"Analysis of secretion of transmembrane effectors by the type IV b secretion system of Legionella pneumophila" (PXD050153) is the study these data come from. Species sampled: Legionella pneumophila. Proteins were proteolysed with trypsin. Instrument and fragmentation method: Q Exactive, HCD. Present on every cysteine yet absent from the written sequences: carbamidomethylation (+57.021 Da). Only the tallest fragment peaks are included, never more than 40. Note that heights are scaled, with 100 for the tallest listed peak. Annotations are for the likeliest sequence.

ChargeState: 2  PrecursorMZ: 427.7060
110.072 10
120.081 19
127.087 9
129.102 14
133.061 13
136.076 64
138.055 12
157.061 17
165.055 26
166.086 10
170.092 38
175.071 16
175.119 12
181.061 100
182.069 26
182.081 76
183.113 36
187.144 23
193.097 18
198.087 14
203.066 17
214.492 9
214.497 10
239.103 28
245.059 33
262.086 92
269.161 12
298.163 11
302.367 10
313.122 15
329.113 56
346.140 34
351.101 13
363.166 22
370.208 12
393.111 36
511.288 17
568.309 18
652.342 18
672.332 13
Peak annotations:
110.072 → H immonium
175.071 → a2
203.066 → b2
269.161 → y2
298.163 → y5²⁺
370.208 → y3
652.342 → y6
Candidate: SDGPQTHL [70%]